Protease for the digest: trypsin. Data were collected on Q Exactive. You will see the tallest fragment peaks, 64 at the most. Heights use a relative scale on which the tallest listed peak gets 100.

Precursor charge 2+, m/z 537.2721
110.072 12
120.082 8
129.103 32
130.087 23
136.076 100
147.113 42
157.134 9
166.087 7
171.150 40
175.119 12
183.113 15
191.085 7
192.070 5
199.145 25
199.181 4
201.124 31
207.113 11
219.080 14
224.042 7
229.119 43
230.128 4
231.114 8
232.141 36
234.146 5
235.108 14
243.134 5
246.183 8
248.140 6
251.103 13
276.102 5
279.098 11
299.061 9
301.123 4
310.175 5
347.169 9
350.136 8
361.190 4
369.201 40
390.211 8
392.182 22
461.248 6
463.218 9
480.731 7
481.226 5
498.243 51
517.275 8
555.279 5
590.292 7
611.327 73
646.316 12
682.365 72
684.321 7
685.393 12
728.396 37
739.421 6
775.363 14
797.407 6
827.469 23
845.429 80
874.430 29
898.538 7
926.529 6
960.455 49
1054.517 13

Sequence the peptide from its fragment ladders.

The precursor is at m/z 537.2721, its charge is 2+, and its neutral mass is 1072.530 Da.

The y ladder begins at 19.018 (water plus a proton) and is read from the C-terminus:
y1 175.119: +156.101 = R
y2 232.141: +57.022 = G
y3 369.201: +137.060 = H
y4 498.243: +129.042 = E
y5 611.327: +113.084 = L/I
y6 682.365: +71.038 = A
y7 845.429: +163.064 = Y
y8 960.455: +115.026 = D
Whole peptide (MH+) minus the last y ion: 113.08 = L/I

b series, N-terminal end first, starting from the mass of a proton (1.007):
b2 229.119: +228.112 = a gap that may be D + L/I, or E + V, or M + P (this step gives no order)
b3 392.182: +163.063 = Y
b4 463.218: +71.036 = A

The peptide comes out as IDYAIEHGR, calculated mass 1072.530 Da. Telling L from I takes more than these masses.

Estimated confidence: 99%
Fragment annotation: 136.076 (Y immonium) | 845.429 (y7) | 611.327 (y5) | 682.365 (y6) | 498.243 (y4) | 960.455 (y8) | 229.119 (b2) | 369.201 (y3) | 232.141 (y2) | 201.124 (a2) | 392.182 (b3) | 235.108 (internal YA) | 251.103 (internal DY-CO) | 175.119 (y1) | 110.072 (H immonium) | 207.113 (internal YA-CO) | 279.098 (internal DY) | 463.218 (b4) | 350.136 (internal DYA) | 480.731 (y8^2+) | 243.134 (internal IE)